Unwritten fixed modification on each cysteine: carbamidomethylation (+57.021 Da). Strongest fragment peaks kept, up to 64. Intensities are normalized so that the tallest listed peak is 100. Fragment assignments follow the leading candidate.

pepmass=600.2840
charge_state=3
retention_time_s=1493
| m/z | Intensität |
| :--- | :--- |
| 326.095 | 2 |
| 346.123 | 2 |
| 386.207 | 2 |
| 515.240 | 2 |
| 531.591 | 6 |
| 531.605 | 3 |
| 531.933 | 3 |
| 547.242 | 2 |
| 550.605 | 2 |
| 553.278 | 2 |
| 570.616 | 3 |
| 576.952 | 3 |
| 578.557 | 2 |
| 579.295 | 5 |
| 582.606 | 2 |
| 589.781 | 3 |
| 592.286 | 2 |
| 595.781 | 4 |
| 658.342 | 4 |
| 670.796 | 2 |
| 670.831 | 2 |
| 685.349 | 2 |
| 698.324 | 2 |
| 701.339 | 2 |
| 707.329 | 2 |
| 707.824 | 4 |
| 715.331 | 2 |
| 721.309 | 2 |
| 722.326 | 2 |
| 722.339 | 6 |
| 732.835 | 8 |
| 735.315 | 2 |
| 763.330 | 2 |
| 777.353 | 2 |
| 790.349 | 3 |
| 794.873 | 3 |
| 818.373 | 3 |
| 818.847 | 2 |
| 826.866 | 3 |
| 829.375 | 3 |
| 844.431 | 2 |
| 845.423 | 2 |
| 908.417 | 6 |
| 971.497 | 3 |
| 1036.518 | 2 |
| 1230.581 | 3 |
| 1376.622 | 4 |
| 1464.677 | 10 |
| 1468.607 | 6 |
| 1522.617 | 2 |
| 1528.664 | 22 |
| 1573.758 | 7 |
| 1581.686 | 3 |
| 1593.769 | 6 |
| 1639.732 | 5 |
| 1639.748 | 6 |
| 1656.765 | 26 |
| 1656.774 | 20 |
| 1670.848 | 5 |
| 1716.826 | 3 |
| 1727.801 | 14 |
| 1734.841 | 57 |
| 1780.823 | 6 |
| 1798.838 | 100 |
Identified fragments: internal DET 346.123, b4 386.207, b5 515.240, y9(2+) 592.286, y6-CH4SO 658.342, y11-H2O(2+) 698.324, y11(2+) 707.329, y11(2+) iso1 707.824, y6 722.339, b7 763.330, b14(2+) 826.866, y7 908.417, y8 1036.518, y12-CH4SO 1464.677, b12 1468.607, y12 1528.664, b13 1581.686, y13-NH3 1639.732, y13 1656.765, y14 1727.801, precursor 1798.838
Peptide call: AAKDETM(+15.99)KWDM(+15.99)ELAK
Match confidence: almost certain
Other candidates: none close
Chemical formula: C76H123N19O27S2
Calculated mass: 1797.8277 Da
Precursor error: +1.4 ppm
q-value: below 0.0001
Residues the ladder does not order: D10-E12

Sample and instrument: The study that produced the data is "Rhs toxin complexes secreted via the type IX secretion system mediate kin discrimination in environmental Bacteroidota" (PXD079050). This sample is of Chryseobacterium nematophagum origin. Conditions of this sample: material: culture supernatant (secreted proteins); time: overnight culture; extract: TCA precipitation. Protein digestion was performed with trypsin. Instrument used: timsTOF HT.